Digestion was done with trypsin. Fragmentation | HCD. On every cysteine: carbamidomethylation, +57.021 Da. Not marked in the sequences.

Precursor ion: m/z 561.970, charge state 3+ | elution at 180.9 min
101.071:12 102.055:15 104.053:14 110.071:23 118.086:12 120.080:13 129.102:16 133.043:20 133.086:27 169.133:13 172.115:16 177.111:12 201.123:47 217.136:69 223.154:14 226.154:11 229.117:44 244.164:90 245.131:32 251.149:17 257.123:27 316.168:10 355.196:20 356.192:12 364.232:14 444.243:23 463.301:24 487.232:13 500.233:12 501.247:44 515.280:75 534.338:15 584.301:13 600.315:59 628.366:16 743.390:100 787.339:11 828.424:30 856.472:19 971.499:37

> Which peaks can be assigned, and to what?
244.164: y2, 444.243: y4, 515.280: y5, 628.366: y6, 743.390: y7, 856.472: y8, 971.499: y9, 245.131: b2, 316.168: b3, 501.247: b5, 600.315: b6, 828.424: b8, 129.102: y1-18, 226.154: y2-18, 355.196: y3-18, 217.136: a2, 201.123: internal-LD-28, 229.117: internal-LD, 257.123: internal-AGQ, 356.192: internal-AGQV, 101.071: immonium Q, 102.055: immonium E, 104.053: immonium M

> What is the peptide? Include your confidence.
1. MIAGQVLDIN(deam)LAAEPK: firm

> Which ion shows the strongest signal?
mz=743.390; ion=y7; description=the last 7 residues (NLAAEPK), charge 1+